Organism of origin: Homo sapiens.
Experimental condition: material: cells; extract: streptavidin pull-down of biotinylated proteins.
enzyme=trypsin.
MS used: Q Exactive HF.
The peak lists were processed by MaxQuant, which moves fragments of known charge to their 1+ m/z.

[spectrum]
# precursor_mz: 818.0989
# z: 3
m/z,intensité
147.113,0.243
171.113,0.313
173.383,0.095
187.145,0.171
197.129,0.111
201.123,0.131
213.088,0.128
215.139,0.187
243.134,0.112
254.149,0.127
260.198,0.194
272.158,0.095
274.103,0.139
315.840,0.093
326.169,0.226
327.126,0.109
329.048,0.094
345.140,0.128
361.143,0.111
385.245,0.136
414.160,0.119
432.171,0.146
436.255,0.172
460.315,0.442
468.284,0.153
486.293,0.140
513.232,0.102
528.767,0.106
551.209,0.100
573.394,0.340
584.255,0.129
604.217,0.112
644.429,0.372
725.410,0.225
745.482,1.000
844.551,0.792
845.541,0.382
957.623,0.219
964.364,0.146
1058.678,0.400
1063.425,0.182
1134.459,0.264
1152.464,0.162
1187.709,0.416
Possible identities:
  AVSDASAGDYGSAIETLVTAISLIK (99%)
Modifications: none | Mass error: +0.2 ppm | Intensity explained: 71% | Bonds covered: 13 of 24 | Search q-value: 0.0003 | Neutral mass: 2451.275 Da | Residues the ladder does not order: A1-V2, S3-A13
Marked peaks: 147.113 y1, 171.113 b2, 187.145 y3²⁺, 197.129 internal TL-H2O, 201.123 internal VT, 215.139 internal TL, 243.134 internal IE, 254.149 internal SAI-H2O, 260.198 y2, 272.158 internal SAI, 274.103 internal SDA, 345.140 internal DASA, 385.245 internal LVTA, 460.315 y4, 513.232 b6-H2O, 573.394 y5, 644.429 y6, 745.482 y7, 844.551 y8, 957.623 y9, 1058.678 y10, 1063.425 b12-H2O, 1134.459 b13-H2O, 1152.464 b13, 1187.709 y11